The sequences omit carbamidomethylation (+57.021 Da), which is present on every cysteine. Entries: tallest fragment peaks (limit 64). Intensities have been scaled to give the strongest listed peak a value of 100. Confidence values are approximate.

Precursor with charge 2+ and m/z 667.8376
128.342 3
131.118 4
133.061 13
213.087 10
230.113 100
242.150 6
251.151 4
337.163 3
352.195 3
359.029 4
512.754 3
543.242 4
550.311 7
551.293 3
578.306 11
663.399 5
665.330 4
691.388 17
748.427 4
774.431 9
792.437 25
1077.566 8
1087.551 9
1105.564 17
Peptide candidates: {"LQAQHLTPSEPN": "almost certain, 99%"}
Formula: C57H91N17O20 | Calculated monoisotopic mass: 1333.6626 Da | Error: -1.5 ppm | Bonds covered: 6 of 11 | Protein's organism: Saccharomyces cerevisiae | Termini: one end was not made by the enzyme
Peak identities: y1 133.061, y2 230.113, y5 543.242, b2 242.150, b5 578.306, b6 691.388, b7 792.437, b10 1105.564, y2-NH3 213.087, b7-H2O 774.431, b10-H2O 1087.551, a5 550.311, a6 663.399, a10 1077.566, internal-HL 251.151, internal-AQH 337.163, internal-HLT 352.195

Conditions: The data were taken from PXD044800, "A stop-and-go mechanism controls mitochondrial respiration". Sample origin: Saccharomyces cerevisiae. The sample: material: mitochondria. Protease used: trypsin. Measurements were performed with Orbitrap Exploris 480 as the instrument.